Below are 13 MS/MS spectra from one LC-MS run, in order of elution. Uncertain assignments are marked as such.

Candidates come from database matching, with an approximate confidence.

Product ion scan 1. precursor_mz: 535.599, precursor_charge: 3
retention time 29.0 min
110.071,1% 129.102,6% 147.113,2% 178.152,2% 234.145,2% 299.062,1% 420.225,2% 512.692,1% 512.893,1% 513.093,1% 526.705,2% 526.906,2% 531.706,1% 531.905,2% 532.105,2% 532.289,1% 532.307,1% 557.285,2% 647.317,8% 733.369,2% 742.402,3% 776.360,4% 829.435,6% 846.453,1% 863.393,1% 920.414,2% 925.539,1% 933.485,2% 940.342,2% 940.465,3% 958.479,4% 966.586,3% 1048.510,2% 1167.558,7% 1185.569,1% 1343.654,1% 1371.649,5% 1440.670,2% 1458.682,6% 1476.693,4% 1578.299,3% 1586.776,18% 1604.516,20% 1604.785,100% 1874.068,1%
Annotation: {"y1": 147.113, "y2": 234.145, "y3": 420.225, "y4": 557.285, "y6": 742.402, "y7": 829.435, "y8": 958.479, "b4": 532.289, "b5": 647.317, "b6": 776.360, "b7": 863.393, "b8": 920.414, "b9": 1048.510, "b10": 1185.569, "b11": 1371.649, "b12": 1458.682, "y1-H2O": 129.102, "y8-H2O": 940.465, "b10-H2O": 1167.558, "b12-H2O": 1440.670, "a11": 1343.654, "prec": 1604.785, "immonium H": 110.071}
Best candidate: RVFEDESGKHWSK - very high
Bonds covered: 9 of 12

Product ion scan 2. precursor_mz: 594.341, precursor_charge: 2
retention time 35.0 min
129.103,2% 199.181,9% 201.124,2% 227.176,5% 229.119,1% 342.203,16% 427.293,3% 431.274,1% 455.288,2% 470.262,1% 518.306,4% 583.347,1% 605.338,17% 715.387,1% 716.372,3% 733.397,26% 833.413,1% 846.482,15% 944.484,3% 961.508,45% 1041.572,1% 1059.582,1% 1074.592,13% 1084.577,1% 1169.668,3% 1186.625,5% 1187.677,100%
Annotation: {"y4": 431.274, "y5": 518.306, "y6": 605.338, "y7": 733.397, "y8": 846.482, "y9": 961.508, "y10": 1074.592, "b2": 227.176, "b3": 342.203, "b4": 455.288, "b5": 583.347, "b10": 1041.572, "y1-H2O": 129.103, "y2-NH3": 201.124, "y7-H2O": 715.387, "y7-NH3": 716.372, "y9-NH3": 944.484, "a2": 199.181, "a4": 427.293, "prec": 1187.677, "internal-LD": 229.119, "internal-LDIQ": 470.262}
Best candidate: LLDIQSSGRAK - very high
Bonds covered: 8 of 10

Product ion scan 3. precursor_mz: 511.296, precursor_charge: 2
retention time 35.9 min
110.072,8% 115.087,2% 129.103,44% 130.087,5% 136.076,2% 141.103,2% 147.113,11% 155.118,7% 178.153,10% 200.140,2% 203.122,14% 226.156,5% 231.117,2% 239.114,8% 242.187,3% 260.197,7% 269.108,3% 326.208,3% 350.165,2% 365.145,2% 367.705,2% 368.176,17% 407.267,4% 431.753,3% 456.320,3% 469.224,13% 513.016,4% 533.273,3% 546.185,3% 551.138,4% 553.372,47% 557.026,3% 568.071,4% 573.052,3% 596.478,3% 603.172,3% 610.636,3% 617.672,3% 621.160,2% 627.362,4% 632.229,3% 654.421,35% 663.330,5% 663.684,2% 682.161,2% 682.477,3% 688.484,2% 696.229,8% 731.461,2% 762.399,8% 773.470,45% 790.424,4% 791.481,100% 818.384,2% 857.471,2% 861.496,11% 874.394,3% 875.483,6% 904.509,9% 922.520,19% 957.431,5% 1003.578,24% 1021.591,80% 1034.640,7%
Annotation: {"y1": 147.113, "y2": 260.197, "y4": 456.320, "y5": 553.372, "y6": 654.421, "y7": 791.481, "y8": 922.520, "b2": 231.117, "b3": 368.176, "b4": 469.224, "b6": 663.330, "b7": 762.399, "b8": 875.483, "y1-H2O": 129.103, "y1-NH3": 130.087, "y2-H2O": 242.187, "y7-H2O": 773.470, "y8-H2O": 904.509, "b3-H2O": 350.165, "b8-H2O": 857.471, "a2": 203.122, "prec": 1021.591, "internal-HT": 239.114, "internal-MH": 269.108, "internal-PPVL": 407.267, "immonium H": 110.072}
Best candidate: VMHTPPVLK - very high
Bonds covered: 8 of 8

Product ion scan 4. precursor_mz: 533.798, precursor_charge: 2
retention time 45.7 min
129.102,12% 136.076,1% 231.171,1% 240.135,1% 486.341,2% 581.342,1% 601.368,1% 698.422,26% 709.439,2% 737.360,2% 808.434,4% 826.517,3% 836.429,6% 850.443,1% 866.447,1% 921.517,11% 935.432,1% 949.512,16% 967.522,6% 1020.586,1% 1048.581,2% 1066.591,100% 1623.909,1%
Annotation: {"y2": 231.171, "y4": 486.341, "y5": 601.368, "y6": 698.422, "y7": 826.517, "b6": 737.360, "b7": 836.429, "b8": 949.512, "a7": 808.434, "a8": 921.517, "prec": 1066.591, "internal-PDRVL": 581.342}
Best candidate: [-17.0265]-QEKPDRVLV - very high
Bonds covered: 7 of 8

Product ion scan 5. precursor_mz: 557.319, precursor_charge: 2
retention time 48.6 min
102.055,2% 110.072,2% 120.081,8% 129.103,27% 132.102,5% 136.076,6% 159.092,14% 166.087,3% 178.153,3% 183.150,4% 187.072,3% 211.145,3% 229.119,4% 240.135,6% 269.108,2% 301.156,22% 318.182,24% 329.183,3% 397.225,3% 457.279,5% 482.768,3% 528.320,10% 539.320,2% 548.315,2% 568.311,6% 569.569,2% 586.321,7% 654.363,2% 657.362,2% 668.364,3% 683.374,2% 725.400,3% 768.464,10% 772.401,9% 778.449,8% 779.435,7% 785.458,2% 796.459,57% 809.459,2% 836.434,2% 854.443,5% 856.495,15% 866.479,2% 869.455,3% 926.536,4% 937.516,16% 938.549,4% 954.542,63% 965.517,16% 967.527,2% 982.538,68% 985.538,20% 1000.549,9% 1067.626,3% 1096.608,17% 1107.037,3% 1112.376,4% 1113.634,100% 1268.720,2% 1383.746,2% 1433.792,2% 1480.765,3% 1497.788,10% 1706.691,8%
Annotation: {"y1": 132.102, "y2": 318.182, "y4": 528.320, "y5": 657.362, "y6": 785.458, "y7": 856.495, "y8": 985.538, "b3": 329.183, "b4": 457.279, "b5": 586.321, "b6": 683.374, "b7": 796.459, "b8": 982.538, "y8-H2O": 967.527, "b2-H2O": 240.135, "b5-H2O": 568.311, "b7-H2O": 778.449, "b7-NH3": 779.435, "b8-NH3": 965.517, "b8-H2O(2+)": 482.768, "a7": 768.464, "a8": 954.542, "prec-H2O(2+)": 548.315, "prec": 1113.634, "internal-PL-CO": 183.150, "internal-PL": 211.145, "internal-PLW": 397.225, "immonium E": 102.055, "immonium W": 159.092}
Best candidate: KEAKEPLWI - very high
Bonds covered: 8 of 8

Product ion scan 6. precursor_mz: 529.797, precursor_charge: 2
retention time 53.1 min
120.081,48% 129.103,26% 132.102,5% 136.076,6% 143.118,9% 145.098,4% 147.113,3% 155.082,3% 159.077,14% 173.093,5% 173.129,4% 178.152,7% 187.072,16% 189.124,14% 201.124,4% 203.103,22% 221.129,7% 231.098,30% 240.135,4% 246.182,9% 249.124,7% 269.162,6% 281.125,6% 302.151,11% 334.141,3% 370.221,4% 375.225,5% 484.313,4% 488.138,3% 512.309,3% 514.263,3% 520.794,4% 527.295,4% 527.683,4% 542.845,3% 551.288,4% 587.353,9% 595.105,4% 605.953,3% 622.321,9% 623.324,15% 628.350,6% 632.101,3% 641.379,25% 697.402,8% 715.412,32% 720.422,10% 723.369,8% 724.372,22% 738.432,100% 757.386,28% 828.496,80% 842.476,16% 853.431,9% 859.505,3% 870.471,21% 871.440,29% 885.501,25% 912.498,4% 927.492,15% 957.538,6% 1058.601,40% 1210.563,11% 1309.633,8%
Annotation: {"y1": 132.102, "y2": 189.124, "y5": 587.353, "y6": 715.412, "y7": 828.496, "y8": 957.538, "b2": 231.098, "b6": 757.386, "b7": 870.471, "b8": 927.492, "y6-H2O": 697.402, "a2": 203.103, "a7": 842.476, "prec-H2O(2+)": 520.794, "internal-EIQR": 527.295}
Best candidate: TEIQREIGI - very high
Bonds covered: 7 of 8

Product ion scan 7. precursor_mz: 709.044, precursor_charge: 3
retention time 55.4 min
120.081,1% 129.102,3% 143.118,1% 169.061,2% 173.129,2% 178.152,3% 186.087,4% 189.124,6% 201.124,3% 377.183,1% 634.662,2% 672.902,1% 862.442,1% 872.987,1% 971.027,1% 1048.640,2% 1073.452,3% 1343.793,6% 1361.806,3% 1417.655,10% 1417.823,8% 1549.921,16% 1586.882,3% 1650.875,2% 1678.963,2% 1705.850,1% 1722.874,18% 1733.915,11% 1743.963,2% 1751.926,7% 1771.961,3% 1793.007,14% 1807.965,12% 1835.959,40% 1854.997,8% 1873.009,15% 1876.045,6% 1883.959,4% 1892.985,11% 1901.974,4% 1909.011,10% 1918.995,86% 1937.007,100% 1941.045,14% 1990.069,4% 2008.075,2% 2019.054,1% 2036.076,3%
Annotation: {"y2": 189.124, "y16": 1549.921, "y17": 1678.963, "y18": 1793.007, "b2": 186.087, "b17": 1722.874, "b18": 1835.959, "b19": 1937.007, "b20": 2036.076, "y19-CH4SO": 1876.045, "b2-NH3": 169.061, "b17-NH3": 1705.850, "b18-CH4SO": 1771.961, "b19-CH4SO": 1873.009, "b19-H2O": 1918.995, "b20-NH3": 2019.054, "a18": 1807.965, "a19": 1909.011, "a20": 2008.075, "internal-TV-CO": 173.129, "internal-TV": 201.124}
Best candidate: GQM[+15.9949]NEPPGARARVALTGLTVA - high
Bonds covered: 8 of 20

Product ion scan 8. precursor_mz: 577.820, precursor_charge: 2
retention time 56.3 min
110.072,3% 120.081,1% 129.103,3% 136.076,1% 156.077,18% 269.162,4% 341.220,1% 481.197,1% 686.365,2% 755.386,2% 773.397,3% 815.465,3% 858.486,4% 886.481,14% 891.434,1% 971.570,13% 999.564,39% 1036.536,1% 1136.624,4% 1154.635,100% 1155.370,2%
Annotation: {"y1": 156.077, "y2": 269.162, "b5": 686.365, "b6": 773.397, "b7": 886.481, "b8": 999.564, "b6-H2O": 755.386, "a7": 858.486, "a8": 971.570, "prec": 1154.635, "immonium H": 110.072}
Best candidate: RLWTESLLH - very high
Bonds covered: 4 of 8

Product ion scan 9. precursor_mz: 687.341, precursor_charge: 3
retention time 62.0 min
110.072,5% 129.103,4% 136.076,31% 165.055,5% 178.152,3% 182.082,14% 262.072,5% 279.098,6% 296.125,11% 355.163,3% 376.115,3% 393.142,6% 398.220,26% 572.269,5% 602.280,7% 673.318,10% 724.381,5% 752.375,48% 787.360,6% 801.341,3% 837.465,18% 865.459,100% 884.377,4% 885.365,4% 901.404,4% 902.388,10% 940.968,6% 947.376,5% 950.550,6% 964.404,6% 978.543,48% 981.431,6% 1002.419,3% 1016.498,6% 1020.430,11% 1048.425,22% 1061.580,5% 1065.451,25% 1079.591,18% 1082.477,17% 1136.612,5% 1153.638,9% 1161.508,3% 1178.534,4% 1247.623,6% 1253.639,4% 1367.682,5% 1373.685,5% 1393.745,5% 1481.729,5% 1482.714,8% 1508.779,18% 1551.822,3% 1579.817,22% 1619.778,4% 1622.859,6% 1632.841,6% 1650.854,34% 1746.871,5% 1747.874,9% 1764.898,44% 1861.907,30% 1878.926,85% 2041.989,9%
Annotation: {"y1": 182.082, "y2": 296.125, "y9": 981.431, "y10": 1082.477, "b3": 398.220, "b6": 752.375, "b7": 865.459, "b8": 978.543, "b9": 1079.591, "b10": 1136.612, "b12": 1393.745, "b13": 1508.779, "b14": 1579.817, "b15": 1650.854, "b16": 1764.898, "b17": 1878.926, "y2-NH3": 279.098, "y3-NH3": 393.142, "y9-NH3": 964.404, "y10-NH3": 1065.451, "y11-NH3": 1178.534, "b9-H2O": 1061.580, "b15-H2O": 1632.841, "b16-NH3": 1747.874, "b17-NH3": 1861.907, "a6": 724.381, "a7": 837.465, "a8": 950.550, "a14": 1551.822, "a15": 1622.859, "internal-PEQ": 355.163, "immonium H": 110.072, "immonium Y": 136.076}
Best candidate: LFHPEQLITGKEDAANNY - low; alternatively IFHPEQLITGKEDAANNY - low

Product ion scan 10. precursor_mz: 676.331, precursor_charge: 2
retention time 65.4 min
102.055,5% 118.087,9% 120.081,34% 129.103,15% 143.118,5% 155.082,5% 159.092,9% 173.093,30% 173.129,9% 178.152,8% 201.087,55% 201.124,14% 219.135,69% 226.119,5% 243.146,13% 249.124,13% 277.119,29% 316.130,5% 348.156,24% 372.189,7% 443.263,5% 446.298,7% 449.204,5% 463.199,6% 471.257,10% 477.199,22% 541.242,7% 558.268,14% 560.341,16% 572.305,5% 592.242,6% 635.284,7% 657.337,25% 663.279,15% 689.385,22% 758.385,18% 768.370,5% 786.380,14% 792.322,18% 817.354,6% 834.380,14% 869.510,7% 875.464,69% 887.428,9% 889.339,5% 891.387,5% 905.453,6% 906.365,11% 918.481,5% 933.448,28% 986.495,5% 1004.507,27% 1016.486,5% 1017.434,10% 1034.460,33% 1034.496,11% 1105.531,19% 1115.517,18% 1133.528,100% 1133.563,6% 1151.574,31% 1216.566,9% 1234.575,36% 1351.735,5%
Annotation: {"y1": 118.087, "y2": 219.135, "y4": 446.298, "y5": 560.341, "y6": 689.385, "y7": 875.464, "y8": 1004.507, "y9": 1151.574, "b2": 201.087, "b3": 348.156, "b4": 477.199, "b5": 663.279, "b6": 792.322, "b7": 906.365, "b8": 1034.460, "b9": 1133.528, "b10": 1234.575, "y2-H2O": 201.124, "y8-H2O": 986.495, "y9-H2O": 1133.563, "b7-NH3": 889.339, "b8-NH3": 1017.434, "b9-H2O": 1115.517, "b9-H2O(2+)": 558.268, "b10-H2O": 1216.566, "a2": 173.093, "a4": 449.204, "a5": 635.284, "a9": 1105.531, "internal-NK": 243.146, "internal-EF-CO": 249.124, "internal-EF": 277.119, "internal-EW": 316.130, "internal-ENK": 372.189, "internal-NKVT": 443.263, "internal-FEW": 463.199, "internal-ENKV": 471.257, "internal-EFEW": 592.242, "immonium E": 102.055, "immonium F": 120.081, "immonium W": 159.092}
Best candidate: AEFEWENKVTV - very high
Bonds covered: 9 of 10

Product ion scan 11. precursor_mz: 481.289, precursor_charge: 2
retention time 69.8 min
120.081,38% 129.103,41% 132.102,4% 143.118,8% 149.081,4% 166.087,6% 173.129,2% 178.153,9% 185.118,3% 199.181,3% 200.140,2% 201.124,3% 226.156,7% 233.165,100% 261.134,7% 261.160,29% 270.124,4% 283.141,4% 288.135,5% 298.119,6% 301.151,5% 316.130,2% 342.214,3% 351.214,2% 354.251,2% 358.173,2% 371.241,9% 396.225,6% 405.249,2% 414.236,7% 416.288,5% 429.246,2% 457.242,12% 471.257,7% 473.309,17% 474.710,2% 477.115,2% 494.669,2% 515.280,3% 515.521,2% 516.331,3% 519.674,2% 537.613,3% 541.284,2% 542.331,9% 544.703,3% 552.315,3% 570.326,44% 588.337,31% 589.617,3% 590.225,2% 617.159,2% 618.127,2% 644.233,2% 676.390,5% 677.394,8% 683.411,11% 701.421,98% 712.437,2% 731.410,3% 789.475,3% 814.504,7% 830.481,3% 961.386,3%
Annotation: {"y1": 132.102, "y4": 416.288, "y5": 473.309, "y6": 588.337, "y7": 701.421, "y7(2+)": 351.214, "y8": 814.504, "b2": 261.160, "b7": 731.410, "b8": 830.481, "y6-H2O": 570.326, "y7-H2O": 683.411, "b4-H2O": 471.257, "a2": 233.165, "internal-DGK": 301.151, "internal-GKGV": 342.214, "internal-DGKG": 358.173, "internal-IDGK": 414.236, "immonium F": 120.081}
Best candidate: FIIDGKGVL - very high
Bonds covered: 7 of 8

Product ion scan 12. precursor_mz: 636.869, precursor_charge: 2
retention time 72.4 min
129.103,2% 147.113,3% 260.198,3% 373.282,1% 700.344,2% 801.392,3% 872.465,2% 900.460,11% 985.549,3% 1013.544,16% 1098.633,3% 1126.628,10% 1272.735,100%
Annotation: {"y1": 147.113, "y2": 260.198, "y3": 373.282, "b6": 700.344, "b7": 801.392, "b8": 900.460, "b9": 1013.544, "b10": 1126.628, "y1-H2O": 129.103, "a8": 872.465, "a9": 985.549, "a10": 1098.633, "prec": 1272.735}
Best candidate: [-17.0265]-QLFRGDTVLLK - very high
Bonds covered: 5 of 10

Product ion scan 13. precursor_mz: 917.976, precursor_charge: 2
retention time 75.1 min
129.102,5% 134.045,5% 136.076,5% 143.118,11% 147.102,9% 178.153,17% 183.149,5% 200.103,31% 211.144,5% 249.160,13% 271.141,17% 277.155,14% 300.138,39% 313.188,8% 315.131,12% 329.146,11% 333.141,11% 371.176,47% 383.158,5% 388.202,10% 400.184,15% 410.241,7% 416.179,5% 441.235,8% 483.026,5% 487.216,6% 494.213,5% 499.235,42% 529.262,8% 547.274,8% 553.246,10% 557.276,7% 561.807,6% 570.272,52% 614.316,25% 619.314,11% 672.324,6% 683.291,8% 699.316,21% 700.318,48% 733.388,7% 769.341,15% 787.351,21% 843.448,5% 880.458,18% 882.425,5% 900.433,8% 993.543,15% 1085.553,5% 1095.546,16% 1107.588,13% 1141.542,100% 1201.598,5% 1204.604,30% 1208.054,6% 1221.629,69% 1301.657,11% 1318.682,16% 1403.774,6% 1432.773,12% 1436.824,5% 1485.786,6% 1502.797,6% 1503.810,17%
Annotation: {"y1": 134.045, "y3": 333.141, "y6": 614.316, "b2": 277.155, "b6": 733.388, "b7": 880.458, "b8": 993.543, "b9": 1107.588, "b10": 1221.629, "b11": 1318.682, "b13": 1502.797, "y3-H2O": 315.131, "b10-NH3": 1204.604, "b11-NH3": 1301.657, "b13-NH3": 1485.786, "a2": 249.160, "internal-AQA": 271.141, "internal-LAQ": 313.188, "internal-PLAQ": 410.241, "immonium Y": 136.076}
Best candidate: LYVDKNFINNPLAQAD - high
Bonds covered: 9 of 15

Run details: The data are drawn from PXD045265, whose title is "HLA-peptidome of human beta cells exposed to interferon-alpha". Taxonomy: Homo sapiens. HLA-I immunoprecipitation with W6/32 antibody, peptides eluted in 10% acetic acid, fractionated by RP-HPLC (odd/even pools), analysed on Ultimate 3000 RSLCnano with Fusion Lumos, C18 column, DDA, label-free. Digestion enzyme: none used.